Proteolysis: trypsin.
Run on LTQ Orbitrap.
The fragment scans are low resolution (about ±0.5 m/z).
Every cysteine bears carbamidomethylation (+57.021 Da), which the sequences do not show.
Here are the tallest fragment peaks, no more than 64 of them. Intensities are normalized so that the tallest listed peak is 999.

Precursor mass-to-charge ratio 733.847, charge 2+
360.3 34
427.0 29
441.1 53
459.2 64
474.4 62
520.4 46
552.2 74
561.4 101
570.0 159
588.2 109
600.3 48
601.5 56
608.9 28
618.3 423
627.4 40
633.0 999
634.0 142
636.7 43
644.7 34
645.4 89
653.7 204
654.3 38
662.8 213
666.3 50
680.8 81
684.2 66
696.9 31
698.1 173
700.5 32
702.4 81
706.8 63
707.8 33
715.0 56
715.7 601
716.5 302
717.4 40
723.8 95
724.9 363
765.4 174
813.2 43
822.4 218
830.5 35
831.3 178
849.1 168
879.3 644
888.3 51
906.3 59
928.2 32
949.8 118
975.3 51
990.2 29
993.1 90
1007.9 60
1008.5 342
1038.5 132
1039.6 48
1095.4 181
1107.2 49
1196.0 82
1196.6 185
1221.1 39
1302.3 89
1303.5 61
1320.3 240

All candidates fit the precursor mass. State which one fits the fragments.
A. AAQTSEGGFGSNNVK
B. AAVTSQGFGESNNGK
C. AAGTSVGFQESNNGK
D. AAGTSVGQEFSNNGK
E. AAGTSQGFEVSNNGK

A, i.e. AAQTSEGGFGSNNVK.

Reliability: firm, 99%
Fragment matches: 360.3 (y3); 441.1 (b5-18); 459.2 (b5); 561.4 (y5); 588.2 (b6); 600.3 (y6-18); 618.3 (y6); 645.4 (b7); 662.8 (y13^2); 684.2 (b8-18); 702.4 (b8); 724.9 (prec-18^2); 765.4 (y7); 822.4 (y8); 831.3 (b9-18); 849.1 (b9); 879.3 (y9); 888.3 (b10-18); 906.3 (b10); 975.3 (b11-18); 1008.5 (y10); 1095.4 (y11); 1196.6 (y12); 1320.3 (b14)